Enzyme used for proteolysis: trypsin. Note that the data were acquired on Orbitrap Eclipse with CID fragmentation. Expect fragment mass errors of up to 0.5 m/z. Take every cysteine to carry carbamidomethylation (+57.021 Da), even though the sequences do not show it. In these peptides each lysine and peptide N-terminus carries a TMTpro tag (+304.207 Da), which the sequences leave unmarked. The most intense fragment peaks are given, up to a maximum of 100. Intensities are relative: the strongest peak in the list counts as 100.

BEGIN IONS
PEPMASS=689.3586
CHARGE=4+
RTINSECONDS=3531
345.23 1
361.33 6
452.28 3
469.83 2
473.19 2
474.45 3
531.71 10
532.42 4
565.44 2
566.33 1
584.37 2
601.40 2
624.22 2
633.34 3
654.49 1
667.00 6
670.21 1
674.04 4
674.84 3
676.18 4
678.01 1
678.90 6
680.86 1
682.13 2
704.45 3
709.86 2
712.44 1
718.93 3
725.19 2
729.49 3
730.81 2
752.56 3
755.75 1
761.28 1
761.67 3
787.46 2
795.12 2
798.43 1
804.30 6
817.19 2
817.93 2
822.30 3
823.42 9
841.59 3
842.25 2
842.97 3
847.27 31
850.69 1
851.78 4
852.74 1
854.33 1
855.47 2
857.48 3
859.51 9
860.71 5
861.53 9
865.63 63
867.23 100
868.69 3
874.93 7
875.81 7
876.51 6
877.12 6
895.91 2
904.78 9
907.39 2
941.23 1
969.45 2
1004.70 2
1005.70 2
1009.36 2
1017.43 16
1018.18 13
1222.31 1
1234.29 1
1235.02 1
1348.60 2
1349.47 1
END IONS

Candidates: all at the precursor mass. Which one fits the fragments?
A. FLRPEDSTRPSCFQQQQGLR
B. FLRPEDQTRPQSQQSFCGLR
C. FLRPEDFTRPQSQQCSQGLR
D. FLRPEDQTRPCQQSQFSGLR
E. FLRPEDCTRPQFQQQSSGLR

Best fit: A
The number of matched b and y ions is 31 for A, 18 for B, 20 for C, 18 for D and 18 for E.

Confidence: confident
Marked peaks:
729.49 → y6
857.48 → y7 +Q
847.27 → y14^2+
904.78 → y15^2+ +D
1017.43 → y17^2+ +PE
452.28 → b1 +F
361.33 → b3^2+ +LR
474.45 → b5^2+ +PE
531.71 → b6^2+ +D
752.56 → b10^2+
823.42 → b18^3+
867.23 → b12-18^2+